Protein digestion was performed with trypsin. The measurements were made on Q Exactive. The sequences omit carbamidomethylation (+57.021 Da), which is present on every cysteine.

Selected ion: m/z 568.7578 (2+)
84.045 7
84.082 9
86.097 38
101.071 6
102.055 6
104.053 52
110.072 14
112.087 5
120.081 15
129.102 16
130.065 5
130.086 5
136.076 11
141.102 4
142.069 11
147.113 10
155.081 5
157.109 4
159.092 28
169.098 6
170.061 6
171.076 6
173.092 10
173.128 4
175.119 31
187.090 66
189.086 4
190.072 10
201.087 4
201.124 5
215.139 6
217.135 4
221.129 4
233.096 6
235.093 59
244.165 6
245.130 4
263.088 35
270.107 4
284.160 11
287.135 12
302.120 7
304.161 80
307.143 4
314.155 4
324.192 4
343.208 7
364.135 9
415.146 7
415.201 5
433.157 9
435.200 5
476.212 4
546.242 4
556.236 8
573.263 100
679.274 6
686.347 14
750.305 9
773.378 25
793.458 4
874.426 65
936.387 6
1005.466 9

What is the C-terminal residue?
Arginine, i.e. R.

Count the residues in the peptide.
Length: 10 residues.

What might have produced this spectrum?
- MMTSLPGDER	near certain, 99%

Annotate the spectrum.
y5 (573.26) | y2 (304.16) | y8 (874.43) | a2 (235.09) | M immonium (104.05) | L/I immonium (86.10) | b2 (263.09) | y1 (175.12) | y7 (773.38) | y6 (686.35) | y5++ (287.14) | y9 (1005.47) | b4-H2O (433.16) | b3 (364.14) | y5-NH3 (556.24) | E-H2O immonium (84.05) | int(MT) (233.10) | E immonium (102.06) | int(TS-H2O) (171.08) | int(SL) (201.12) | int(PG) (155.08) | R-NH3 immonium (112.09) | y4 (476.21) | int(TS) (189.09) | int(SL-CO) (173.13) | int(PGD) (270.11) | y1-H2O (157.11) | b5-H2O (546.24)
Probable co-eluting peptide: AEWAEDMER (2+), giving b2 (201.09) | y3 (435.20) | y5 (679.27) | y6 (750.31) | y7 (936.39)